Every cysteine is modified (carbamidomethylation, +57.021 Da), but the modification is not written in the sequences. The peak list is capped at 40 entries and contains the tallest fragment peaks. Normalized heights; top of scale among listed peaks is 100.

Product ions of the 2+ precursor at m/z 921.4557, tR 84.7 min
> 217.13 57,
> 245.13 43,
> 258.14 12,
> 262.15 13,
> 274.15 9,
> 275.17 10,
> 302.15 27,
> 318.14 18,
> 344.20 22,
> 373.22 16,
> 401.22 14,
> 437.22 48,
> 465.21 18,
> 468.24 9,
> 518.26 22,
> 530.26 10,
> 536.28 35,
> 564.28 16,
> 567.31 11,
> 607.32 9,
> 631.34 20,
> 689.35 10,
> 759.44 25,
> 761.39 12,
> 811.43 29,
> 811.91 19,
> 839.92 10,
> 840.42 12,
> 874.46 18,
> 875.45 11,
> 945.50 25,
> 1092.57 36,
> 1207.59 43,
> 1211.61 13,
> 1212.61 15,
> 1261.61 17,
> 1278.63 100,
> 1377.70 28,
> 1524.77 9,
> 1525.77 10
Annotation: 217.13 (internal PF-CO), 245.13 (internal PF), 258.14 (y2-NH3), 275.17 (y2), 302.15 (internal GPF), 318.14 (b3), 344.20 (internal PFV), 401.22 (internal GPFV), 437.22 (a4), 465.21 (b4), 518.26 (y4), 530.26 (internal PFVAD), 536.28 (a5), 564.28 (b5), 631.34 (y5), 689.35 (y12(2+)), 759.44 (y6), 839.92 (y15(2+)), 840.42 (y15(2+) 13C), 874.46 (y7), 945.50 (y8), 1092.57 (y9), 1207.59 (y10), 1261.61 (y11-NH3), 1278.63 (y11), 1377.70 (y12), 1524.77 (y13), 1525.77 (y13 13C)
Ranked matches:
  YGPFVADFADKLNEQK [99%]
Modifications: none; Calculated mass: 1840.8996 Da; Precursor mass error: -1.5 ppm; Backbone bonds with an ion: 12 of 15; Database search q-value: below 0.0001; Source protein: ATP synthase peripheral stalk subunit b, mitochondrial (ATP5PB, P24539); Location: 116-131

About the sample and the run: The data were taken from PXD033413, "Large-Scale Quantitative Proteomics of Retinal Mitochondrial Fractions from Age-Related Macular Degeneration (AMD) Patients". Derived from Homo sapiens. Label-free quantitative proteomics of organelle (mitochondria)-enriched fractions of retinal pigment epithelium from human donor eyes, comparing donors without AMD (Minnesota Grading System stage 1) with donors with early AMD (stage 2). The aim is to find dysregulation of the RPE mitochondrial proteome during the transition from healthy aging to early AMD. Experimental condition: material: retinal pigment epithelium, organelle-enriched fraction; clinical group: early AMD (Minnesota Grading System stage 2). Digestion: trypsin. The instrument used was Orbitrap Fusion Lumos.